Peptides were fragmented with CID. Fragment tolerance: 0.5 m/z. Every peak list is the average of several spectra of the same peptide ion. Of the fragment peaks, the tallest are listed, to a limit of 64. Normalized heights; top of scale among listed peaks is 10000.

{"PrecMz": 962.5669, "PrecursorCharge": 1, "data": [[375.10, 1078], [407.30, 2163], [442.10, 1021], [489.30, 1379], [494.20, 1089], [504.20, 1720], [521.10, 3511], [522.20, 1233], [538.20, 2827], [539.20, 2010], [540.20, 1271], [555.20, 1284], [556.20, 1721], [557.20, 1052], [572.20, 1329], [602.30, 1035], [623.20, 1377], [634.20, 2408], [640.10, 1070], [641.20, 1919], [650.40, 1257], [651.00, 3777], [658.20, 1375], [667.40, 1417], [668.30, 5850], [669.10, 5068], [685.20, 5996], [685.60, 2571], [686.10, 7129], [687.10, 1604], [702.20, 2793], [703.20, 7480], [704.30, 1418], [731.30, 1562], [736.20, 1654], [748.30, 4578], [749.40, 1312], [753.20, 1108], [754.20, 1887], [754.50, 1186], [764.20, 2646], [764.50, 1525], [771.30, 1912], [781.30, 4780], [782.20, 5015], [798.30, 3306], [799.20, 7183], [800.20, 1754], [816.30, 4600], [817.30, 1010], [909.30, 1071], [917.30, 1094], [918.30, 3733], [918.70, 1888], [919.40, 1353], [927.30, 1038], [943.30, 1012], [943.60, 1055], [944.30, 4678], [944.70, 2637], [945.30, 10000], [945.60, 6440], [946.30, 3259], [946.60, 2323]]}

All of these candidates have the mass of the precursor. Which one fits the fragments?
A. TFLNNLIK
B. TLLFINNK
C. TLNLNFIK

Candidate C. A count of matched b and y ions gives 2 for A, 4 for B and 8 for C.

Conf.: 0.99
Identified fragments: 442.10 [b4] | 521.10 [y4] | 522.20 [y4 M+1] | 538.20 [b5-H2O] | 556.20 [b5] | 634.20 [y5] | 685.20 [b6-H2O] | 703.20 [b6] | 704.30 [b6 M+1] | 748.30 [y6] | 749.40 [y6 M+1] | 798.30 [b7-H2O] | 816.30 [b7] | 817.30 [b7 M+1]